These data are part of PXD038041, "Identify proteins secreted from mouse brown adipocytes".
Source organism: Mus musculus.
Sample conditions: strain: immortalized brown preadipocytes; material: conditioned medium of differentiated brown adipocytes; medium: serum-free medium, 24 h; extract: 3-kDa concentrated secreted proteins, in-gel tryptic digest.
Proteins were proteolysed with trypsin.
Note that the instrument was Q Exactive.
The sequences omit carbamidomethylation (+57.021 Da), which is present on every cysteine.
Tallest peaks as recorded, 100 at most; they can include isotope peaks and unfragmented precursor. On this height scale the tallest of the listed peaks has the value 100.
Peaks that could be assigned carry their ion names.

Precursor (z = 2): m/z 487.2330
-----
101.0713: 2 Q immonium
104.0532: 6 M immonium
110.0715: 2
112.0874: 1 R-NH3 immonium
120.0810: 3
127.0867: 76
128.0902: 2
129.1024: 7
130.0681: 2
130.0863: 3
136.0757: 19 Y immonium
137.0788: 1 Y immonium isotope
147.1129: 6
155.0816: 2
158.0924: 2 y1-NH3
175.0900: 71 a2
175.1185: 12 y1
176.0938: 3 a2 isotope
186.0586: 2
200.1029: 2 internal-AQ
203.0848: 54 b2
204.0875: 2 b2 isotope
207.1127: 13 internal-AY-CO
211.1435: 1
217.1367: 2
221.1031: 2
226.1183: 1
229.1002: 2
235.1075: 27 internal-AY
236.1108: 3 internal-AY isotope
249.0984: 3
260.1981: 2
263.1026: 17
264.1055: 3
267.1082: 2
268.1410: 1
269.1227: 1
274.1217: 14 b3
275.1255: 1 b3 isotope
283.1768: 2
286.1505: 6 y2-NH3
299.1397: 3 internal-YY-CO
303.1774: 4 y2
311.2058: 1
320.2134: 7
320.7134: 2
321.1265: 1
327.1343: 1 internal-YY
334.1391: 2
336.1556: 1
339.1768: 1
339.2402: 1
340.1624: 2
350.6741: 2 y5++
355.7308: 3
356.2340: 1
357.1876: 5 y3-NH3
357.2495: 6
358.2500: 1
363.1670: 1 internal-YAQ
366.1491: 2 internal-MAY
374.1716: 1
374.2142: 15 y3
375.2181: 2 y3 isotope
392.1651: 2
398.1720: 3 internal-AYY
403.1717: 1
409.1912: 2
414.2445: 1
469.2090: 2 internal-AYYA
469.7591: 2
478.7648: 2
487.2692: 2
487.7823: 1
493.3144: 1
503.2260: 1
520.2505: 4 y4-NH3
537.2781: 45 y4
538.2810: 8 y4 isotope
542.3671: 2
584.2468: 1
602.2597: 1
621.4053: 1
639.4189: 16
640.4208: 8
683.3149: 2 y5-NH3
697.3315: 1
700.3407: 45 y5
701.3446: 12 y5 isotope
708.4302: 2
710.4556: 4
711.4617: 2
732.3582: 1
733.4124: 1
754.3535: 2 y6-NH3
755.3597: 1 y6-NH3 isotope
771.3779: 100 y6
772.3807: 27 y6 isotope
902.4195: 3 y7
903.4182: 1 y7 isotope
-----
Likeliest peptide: AMAYYAQR (prob. 0.99)
Calculated mass: 972.4487 Da
Matched intensity: 70%
Protein match: Hormone-sensitive lipase (Lipe, P54310)
Residues: 123-130
Organism: Mus musculus
Residues whose order the peaks leave open: none